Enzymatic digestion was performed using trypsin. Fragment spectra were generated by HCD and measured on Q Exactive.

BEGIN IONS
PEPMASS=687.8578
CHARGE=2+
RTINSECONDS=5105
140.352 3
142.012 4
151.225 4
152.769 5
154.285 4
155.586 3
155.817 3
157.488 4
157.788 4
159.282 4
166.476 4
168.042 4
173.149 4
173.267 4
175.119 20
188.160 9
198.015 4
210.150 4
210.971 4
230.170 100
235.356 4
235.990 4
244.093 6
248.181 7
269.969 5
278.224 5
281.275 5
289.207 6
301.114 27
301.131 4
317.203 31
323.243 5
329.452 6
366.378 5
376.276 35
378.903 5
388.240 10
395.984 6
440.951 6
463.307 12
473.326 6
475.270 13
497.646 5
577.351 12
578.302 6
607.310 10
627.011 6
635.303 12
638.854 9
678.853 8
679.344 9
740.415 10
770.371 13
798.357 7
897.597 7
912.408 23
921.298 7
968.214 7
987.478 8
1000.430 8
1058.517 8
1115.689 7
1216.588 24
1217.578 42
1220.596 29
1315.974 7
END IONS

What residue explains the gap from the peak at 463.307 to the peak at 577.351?
The interval measures 114.044 and matches asparagine (N), residue mass 114.043.

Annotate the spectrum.
230.170 is cleaved tag, 289.207 is a1, 317.203 is b1, 376.276 is y1, 388.240 is b2, 463.307 is y2, 475.270 is b3, 577.351 is y3, 607.310 is a4, 635.303 is b4, 678.853 is prec-H2O++, 679.344 is prec-NH3++, 740.415 is y4, 912.408 is b6, 987.478 is y6, 1058.517 is y7

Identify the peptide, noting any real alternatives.
  (tmt)-SASC(cam)YNSK(tmt) (prob. 0.99)

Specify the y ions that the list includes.
y1, y2, y3, y4, y6 and y7.